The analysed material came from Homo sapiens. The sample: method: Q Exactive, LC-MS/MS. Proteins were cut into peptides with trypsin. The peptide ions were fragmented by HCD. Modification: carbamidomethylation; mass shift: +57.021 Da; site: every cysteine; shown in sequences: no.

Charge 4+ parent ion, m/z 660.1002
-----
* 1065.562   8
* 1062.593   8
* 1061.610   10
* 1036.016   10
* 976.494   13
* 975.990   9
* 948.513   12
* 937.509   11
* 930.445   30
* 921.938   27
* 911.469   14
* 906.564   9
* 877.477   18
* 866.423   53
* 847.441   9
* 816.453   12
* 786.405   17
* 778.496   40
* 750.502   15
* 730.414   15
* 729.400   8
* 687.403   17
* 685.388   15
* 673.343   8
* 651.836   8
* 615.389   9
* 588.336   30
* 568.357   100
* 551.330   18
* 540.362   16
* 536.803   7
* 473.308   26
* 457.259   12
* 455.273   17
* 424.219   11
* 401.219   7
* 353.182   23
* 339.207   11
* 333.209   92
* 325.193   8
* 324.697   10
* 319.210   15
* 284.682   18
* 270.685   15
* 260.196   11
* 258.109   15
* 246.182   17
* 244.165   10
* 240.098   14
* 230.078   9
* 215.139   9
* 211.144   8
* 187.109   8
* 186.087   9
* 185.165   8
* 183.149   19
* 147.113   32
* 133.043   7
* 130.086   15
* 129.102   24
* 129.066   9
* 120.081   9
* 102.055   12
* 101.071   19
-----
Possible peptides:
#1 QARVIPIQCNIRNEEEVN[Deamidated]NLVK [90%]
#2 QARVIPIQCNIRNEEEVNN[Deamidated]LVK [5%]
Modifications: deamidation on N18 | Calculated monoisotopic mass: 2636.3704 Da | Precursor mass error: +0.5 ppm | Bonds covered: 12 of 21 | Protein: Peroxisomal trans-2-enoyl-CoA reductase (PECR, Q9BY49) | Position in protein: 71-92 | Measured neutral mass: 2636.372 Da | Order not fixed by the main ion series: Q1-V4, N10-E15, N19-L20
Peak identities (top candidate):
101.07 a1
102.06 Imm-E
129.10 y1-H2O
130.09 y1-NH3
133.04 Imm-C(cam)
147.11 y1
183.15 internal-IP-CO
211.14 internal-IP
230.08 internal-N[Deamidated]N
246.18 y2
284.68 b5(2+)
324.70 b6-NH3(2+)
333.21 b6(2+)
455.27 b4
473.31 y4
540.36 a5
551.33 b5-NH3
568.36 b5
588.34 y5
687.40 y6
750.50 a7
778.50 b7
786.41 y13(2+)
816.45 y7
866.42 y14(2+)
911.47 b15(2+)
921.94 y15-NH3(2+)
930.45 y15(2+)
975.99 b16(2+)
976.49 b16(2+) iso1